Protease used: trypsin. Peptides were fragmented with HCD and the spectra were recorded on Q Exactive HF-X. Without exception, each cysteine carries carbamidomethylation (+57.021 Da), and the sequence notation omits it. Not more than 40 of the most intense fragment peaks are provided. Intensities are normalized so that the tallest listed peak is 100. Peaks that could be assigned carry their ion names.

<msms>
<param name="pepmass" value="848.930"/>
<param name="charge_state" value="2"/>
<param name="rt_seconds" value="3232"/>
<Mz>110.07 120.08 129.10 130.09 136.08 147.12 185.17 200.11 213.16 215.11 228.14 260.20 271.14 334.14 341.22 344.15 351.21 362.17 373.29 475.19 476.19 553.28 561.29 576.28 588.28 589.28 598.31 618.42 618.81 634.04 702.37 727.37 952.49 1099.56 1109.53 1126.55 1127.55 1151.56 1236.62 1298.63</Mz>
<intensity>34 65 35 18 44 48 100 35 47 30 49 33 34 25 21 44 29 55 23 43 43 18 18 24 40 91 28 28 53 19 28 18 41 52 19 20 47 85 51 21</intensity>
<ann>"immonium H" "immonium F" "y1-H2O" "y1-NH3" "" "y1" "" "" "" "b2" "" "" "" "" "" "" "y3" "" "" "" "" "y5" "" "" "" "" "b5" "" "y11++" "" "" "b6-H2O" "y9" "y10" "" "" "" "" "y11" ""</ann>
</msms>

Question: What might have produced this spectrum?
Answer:
1. DVFVHFSAIQSDGFK 99%